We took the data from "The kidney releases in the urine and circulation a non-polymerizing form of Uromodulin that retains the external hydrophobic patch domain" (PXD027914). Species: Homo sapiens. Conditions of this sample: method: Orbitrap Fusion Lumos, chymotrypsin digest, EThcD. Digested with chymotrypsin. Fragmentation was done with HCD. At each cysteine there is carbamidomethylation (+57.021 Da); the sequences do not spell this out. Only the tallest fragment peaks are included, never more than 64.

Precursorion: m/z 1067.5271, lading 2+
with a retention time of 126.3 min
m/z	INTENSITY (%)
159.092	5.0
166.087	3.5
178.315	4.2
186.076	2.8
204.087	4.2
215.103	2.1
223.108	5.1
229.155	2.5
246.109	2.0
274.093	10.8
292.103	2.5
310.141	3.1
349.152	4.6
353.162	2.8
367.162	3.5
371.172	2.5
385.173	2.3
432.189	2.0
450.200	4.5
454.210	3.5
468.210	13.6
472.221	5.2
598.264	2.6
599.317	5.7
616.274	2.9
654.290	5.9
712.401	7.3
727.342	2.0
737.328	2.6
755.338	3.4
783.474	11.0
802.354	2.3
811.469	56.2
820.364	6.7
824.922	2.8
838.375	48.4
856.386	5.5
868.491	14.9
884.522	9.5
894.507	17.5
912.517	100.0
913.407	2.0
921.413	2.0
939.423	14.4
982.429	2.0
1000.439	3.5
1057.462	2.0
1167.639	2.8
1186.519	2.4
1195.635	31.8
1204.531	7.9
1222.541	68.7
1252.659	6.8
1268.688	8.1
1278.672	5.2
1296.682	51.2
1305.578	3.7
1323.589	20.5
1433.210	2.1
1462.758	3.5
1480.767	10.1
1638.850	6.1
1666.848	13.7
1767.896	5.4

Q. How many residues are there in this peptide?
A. 20 residues long.

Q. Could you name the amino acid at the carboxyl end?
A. Phenylalanine (F)

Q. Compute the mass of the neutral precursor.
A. The expression (m/z − 1.00728) × 2 evaluates to 2133.040 Da.

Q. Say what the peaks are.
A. y1 +F = 166.087; y2 +G = 223.108; y3 +S = 310.141; y4 +G = 367.162; y5 +T = 468.210; y6 +W = 654.290; y8 +PS = 838.375; y9 +T = 939.423; y12 +PGE = 1222.541; y13 +T = 1323.589; b2 +DV = 215.103; b5 +VER = 599.317; b6 +L = 712.401; b7 +V = 811.469; b8 +T = 912.517; b11 +PGE = 1195.635; b12 +T = 1296.682; b14 +PS = 1480.767; b15 +W = 1666.848; b16 +T = 1767.896; y4-H2O = 349.152; y5-H2O = 450.200; y8-H2O = 820.364; y9-H2O = 921.413; y12-H2O = 1204.531; y13-H2O = 1305.578; b8-H2O = 894.507; b12-H2O = 1278.672; b14-H2O = 1462.758; b15-H2O 2+ = 824.922; a7 = 783.474; a8 = 884.522; a11 = 1167.639; a12 = 1268.688; a15 = 1638.850; int. TGS = 246.109; int. PSW-H2O = 353.162; int. PSW = 371.172; int. TPGE = 385.173; int. SWTG = 432.189; int. TPSW = 472.221; int. PSWTGS = 616.274; immonium W = 159.092

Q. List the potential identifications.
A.
1) DVVERLVTPGETPSWTGSGF	confident, 99%

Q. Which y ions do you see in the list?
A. y1, y2, y3, y4, y5, y6, y8, y9, y12 and y13.

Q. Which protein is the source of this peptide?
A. Laminin subunit beta-2 (LAMB2, P55268), residues 580 to 599.

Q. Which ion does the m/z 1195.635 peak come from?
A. The signal at m/z 1195.635 is annotated b11: the first 11 residues (DVVERLVTPGE), charge 1+.